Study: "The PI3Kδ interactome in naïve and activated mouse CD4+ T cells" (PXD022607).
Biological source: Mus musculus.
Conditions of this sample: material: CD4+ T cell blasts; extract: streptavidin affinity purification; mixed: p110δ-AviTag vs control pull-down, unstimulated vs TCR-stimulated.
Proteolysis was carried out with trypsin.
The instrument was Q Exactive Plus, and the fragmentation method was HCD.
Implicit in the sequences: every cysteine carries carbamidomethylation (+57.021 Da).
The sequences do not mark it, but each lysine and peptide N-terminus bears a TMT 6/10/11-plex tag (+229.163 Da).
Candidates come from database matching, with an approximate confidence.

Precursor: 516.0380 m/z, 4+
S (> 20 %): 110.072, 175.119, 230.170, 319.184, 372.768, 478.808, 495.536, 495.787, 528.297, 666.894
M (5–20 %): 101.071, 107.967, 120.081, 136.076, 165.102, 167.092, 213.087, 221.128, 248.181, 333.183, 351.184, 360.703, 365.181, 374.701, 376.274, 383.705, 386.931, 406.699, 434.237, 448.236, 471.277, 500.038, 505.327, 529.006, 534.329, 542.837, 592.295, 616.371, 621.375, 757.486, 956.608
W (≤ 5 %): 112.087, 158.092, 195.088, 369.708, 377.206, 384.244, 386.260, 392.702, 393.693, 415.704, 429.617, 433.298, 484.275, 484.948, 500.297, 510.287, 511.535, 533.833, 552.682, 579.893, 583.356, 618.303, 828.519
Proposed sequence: M(ox)ASGHTFQPDLVKR
P(correct): 99%
Modified residues: oxidation on M1
Error: -0.7 ppm
Explained intensity: 59%
Source protein: Acetoacetyl-CoA synthetase (Aacs, Q9D2R0)
Position in protein: 589-602
Protein's organism: Mus musculus
Peak annotations: {"110.07": "immonium H", "372.77": "y4^2", "230.17": "whole tag", "478.81": "y6^2", "528.30": "b4-64", "175.12": "y1", "666.89": "y9^2", "120.08": "immonium F", "616.37": "y8^2", "592.30": "b4", "956.61": "y6", "534.33": "y7-17^2", "542.84": "y7^2", "471.28": "b3-64", "406.70": "b6-18^2", "101.07": "immonium Q", "500.04": "parent-64^4", "365.18": "b5^2", "167.09": "int(GH-28)", "213.09": "int(PD)", "533.83": "y7-18^2", "415.70": "b6^2", "195.09": "int(GH)", "158.09": "y1-17", "377.21": "b1", "384.24": "b2-64", "511.54": "parent-18^4", "112.09": "immonium R-17"}